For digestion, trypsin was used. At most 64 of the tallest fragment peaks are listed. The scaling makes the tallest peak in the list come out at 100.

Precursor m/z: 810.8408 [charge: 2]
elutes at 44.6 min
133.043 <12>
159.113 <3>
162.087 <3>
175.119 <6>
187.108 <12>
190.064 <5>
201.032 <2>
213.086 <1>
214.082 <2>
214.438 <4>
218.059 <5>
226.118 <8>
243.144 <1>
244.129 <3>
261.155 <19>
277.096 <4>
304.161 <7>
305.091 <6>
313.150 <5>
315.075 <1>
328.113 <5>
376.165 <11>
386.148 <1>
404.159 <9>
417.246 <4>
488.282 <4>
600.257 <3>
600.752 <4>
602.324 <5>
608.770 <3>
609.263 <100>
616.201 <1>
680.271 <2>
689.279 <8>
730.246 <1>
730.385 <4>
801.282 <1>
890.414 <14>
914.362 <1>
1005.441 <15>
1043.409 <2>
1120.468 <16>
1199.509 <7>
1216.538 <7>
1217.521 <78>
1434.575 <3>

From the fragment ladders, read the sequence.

In neutral form, the 2+ precursor at m/z 810.8408 has a mass of 1619.667 Da.

Stepping through the y ions from the C-terminus, beginning from water plus a proton (19.018):
y1 175.119: +156.101 = R
y2 304.161: +129.042 = E
y3 417.246: +113.085 = L/I
y4 488.282: +71.036 = A
y5 602.324: +114.042 = N
y6 730.385: +128.061 = Q
y7 890.414: +160.029 = C(+57.02)
y8 1005.441: +115.027 = D
y9 1120.468: +115.027 = tentatively D
y10 1217.521: +97.053 = P
y12 1434.575: +217.054 = possibly C(+57.02) + G (order not shown)
The last y ion falls 186.10 short of MH+, which corresponds to possibly S + V (order not shown)

From the N-terminus, the b series, with one proton (1.007) as its origin:
b2 187.108: +186.101 = possibly S + V (order not shown)
b3 244.129: +57.021 = G
b4 404.159: +160.030 = C(+57.02)

These steps get as far as [186.101]GC(cam)P[115.027]DC(cam)QNALER, leaving the gaps open. L = Leu or Ile.

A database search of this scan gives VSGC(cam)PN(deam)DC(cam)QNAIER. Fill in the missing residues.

186.101 = VS (calculated 186.100)
115.027 = N(deam) (calculated 115.027)
The whole peptide comes to 1619.667 Da, against 1619.667 measured.

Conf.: 99%
Peak identities:
mz,ion
133.043,C(cam) immonium
159.113,a2
175.119,y1
187.108,b2
190.064,internal GC(cam)-CO
213.086,internal PN(deam)
218.059,internal GC(cam)
226.118,b3-H2O
244.129,b3
304.161,y2
305.091,internal SGC(cam)
328.113,internal PN(deam)D
376.165,a4
386.148,b4-H2O
404.159,b4
417.246,y3
488.282,y4
600.257,y10-H2O++
600.752,y10-NH3++
602.324,y5
609.263,y10++
616.201,internal PN(deam)DC(cam)Q
680.271,y11-H2O++
689.279,y11++
730.246,internal PN(deam)DC(cam)QN
730.385,y6
890.414,y7
1005.441,y8
1120.468,y9
1199.509,y10-H2O
1217.521,y10
1434.575,y12